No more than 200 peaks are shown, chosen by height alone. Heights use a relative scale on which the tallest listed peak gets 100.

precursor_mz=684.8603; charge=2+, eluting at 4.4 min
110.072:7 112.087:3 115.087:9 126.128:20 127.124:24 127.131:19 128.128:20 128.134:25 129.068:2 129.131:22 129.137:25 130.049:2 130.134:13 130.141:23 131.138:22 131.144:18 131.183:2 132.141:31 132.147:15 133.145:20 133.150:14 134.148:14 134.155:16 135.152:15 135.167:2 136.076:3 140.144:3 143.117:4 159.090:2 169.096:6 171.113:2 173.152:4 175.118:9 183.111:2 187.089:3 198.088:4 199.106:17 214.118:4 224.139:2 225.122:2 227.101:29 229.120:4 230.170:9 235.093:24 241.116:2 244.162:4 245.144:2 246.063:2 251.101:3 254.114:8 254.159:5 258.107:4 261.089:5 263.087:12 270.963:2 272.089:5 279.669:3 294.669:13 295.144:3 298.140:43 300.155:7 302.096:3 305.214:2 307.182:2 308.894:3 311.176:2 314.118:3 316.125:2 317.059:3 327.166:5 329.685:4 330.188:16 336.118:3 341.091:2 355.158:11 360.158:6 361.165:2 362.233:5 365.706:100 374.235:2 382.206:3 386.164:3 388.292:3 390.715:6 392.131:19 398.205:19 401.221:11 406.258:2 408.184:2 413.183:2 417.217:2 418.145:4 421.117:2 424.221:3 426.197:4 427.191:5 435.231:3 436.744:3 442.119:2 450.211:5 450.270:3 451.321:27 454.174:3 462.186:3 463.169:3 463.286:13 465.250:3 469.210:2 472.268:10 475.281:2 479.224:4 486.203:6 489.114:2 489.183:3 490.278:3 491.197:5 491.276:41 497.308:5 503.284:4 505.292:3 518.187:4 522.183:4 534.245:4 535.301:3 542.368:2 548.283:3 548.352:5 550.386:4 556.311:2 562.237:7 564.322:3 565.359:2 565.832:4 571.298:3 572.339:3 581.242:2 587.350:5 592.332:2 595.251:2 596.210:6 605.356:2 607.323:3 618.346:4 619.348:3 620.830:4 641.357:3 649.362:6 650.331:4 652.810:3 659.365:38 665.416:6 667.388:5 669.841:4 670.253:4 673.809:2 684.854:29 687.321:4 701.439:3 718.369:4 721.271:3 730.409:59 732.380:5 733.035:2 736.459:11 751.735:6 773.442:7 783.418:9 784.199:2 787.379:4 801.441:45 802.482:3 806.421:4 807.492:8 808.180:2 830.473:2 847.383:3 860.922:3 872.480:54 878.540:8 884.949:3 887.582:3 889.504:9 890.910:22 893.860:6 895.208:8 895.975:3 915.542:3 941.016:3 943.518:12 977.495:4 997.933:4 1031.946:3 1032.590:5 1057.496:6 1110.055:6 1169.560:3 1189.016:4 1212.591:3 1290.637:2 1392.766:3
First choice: MMEVAAADVK(+304.21) 0.90
Molecular formula: C52[13C]7H102N12[15N]2O18S2
Theoretical neutral mass: 1367.7113 Da
Error: -3.9 ppm
Bonds covered: 8 of 9
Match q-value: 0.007
Measured neutral mass: 1367.706 Da
Residues the ladder does not order: none
Ion assignments:
132.141  reporter ion
451.321  y1
129.137  reporter ion
128.134  reporter ion
235.093  a2
127.124  reporter ion
130.141  reporter ion
129.131  reporter ion
131.138  reporter ion
133.145  reporter ion
128.128  reporter ion
126.128  reporter ion
392.131  b3
127.131  reporter ion
131.144  reporter ion
134.155  reporter ion
132.147  reporter ion
135.152  reporter ion
133.150  reporter ion
134.148  reporter ion
130.134  reporter ion
263.087  b2
736.459  y4
807.492  y5
878.540  y6
562.237  b5
665.416  y3
491.197  b4
550.386  y2
534.245  a5
305.214  cleaved tag

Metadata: Sampled organism(s): Homo sapiens. Recorded for this sample: run type: fraction series; material: spinal cord tissue; extract: high-pH reversed-phase peptide fraction; fraction: 54. Protease for the digest: trypsin. Run on Orbitrap Astral, fragmented with HCD.